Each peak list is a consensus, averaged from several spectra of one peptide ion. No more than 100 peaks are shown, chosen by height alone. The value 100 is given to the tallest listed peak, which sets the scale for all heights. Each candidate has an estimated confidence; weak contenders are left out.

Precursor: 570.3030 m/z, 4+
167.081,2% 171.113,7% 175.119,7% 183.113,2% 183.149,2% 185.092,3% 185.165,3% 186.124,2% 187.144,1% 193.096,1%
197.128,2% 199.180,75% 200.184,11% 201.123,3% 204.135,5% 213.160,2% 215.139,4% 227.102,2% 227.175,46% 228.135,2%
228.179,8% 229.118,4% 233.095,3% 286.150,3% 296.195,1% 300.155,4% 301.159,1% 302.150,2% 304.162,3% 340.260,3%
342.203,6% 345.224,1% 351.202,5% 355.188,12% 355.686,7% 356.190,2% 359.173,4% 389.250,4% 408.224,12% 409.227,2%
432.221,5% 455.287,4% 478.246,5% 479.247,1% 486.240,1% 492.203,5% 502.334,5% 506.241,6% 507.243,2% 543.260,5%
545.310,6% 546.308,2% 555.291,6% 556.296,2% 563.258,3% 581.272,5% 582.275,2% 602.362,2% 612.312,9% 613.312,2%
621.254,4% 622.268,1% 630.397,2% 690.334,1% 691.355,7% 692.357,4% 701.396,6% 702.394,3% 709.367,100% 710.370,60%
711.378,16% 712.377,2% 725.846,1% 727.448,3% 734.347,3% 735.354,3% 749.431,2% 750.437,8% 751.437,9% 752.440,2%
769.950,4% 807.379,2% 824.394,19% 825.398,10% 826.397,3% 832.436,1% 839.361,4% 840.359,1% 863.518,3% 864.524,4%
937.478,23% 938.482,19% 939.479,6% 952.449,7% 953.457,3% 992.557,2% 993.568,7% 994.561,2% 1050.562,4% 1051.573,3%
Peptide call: C[+57.0215]EQAGIAKEKLLLDPGFGFGK (prob. 90%)
Protein: Dihydropteroate synthase (folP, P0AC13) | Protein positions: 172-192 | Stretches of unproven order: C1-L11, G20-K21
Peak annotations: y2 (204.135) | y3 (351.202) | y4 (408.224) | y5 (555.291) | y6 (612.312) | y7 (709.367) | y7^2+ (355.188) | y8 (824.394) | y9 (937.478) | y10 (1050.562) | y2-H2O (186.124) | internal PGF (302.150) | internal LLL (340.260) | internal LLD (342.203) | internal PGFG (359.173) | internal LLLD (455.287) | internal PGFGF (506.241) | internal PGFGFG (563.258) | y7^2+ isotope (355.686) | y7^2+ 2nd isotope (356.190) | y4 isotope (409.227) | internal PGFGF isotope (507.243) | y5 isotope (556.296) | y6 isotope (613.312) | y7 isotope (710.370) | y7 2nd isotope (711.378) | y7 3rd isotope (712.377) | y8 isotope (825.398) | y8 2nd isotope (826.397) | y9 isotope (938.482) | y9 2nd isotope (939.479) | y10 isotope (1051.573)

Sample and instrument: This sample is of Escherichia coli origin. The technique used to fragment the peptides was HCD.